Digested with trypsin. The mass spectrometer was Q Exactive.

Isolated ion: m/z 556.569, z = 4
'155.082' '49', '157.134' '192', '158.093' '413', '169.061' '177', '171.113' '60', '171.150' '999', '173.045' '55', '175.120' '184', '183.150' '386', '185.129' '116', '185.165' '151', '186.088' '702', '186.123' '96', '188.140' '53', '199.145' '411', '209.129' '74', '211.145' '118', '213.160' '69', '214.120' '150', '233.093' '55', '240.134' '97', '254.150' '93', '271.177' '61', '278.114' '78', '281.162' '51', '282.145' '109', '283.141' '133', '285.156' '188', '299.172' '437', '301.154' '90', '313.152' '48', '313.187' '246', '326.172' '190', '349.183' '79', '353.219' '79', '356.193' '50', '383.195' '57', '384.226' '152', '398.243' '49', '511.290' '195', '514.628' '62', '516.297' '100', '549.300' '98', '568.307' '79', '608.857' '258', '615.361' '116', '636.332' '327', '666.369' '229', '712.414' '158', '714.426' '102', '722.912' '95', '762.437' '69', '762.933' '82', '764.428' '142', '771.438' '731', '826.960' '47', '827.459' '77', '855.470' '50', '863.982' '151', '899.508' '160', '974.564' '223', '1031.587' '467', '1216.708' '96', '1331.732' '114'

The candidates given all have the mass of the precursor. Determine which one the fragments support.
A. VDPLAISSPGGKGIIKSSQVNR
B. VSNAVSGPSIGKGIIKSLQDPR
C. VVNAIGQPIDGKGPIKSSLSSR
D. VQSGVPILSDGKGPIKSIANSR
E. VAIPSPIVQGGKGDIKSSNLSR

Choice C (VVNAIGQPIDGKGPIKSSLSSR).

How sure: 99%
Matched peaks:
155.08 int GP
157.13 int AI-CO
158.09 y1-NH3
171.11 int IG
171.15 a2
175.12 y1
183.15 int PI-CO
185.13 int AI
186.09 int NA
186.12 int GK
199.15 b2
211.15 int PI
214.12 int VN
283.14 int GQP
285.16 int VNA
299.17 int NAI
301.15 int DGK
313.19 b3
326.17 int PID
349.18 y3
356.19 int NAIG
383.20 int PIDG
384.23 b4
398.24 int VNAI
511.29 int PIDGK
514.63 y15 3+
516.30 y10 2+
549.30 y5
568.31 int PIDGKG
608.86 y12 2+
636.33 y6
666.37 y13 2+
722.91 y14 2+
762.44 y15-H2O 2+
762.93 y15-H2O 2+ 13C
764.43 y7
771.44 y15 2+
826.96 y16-NH3 2+
827.46 y16-NH3 2+ 13C
855.47 y17-NH3 2+
863.98 y17 2+
974.56 y9
1031.59 y10
1216.71 y12
1331.73 y13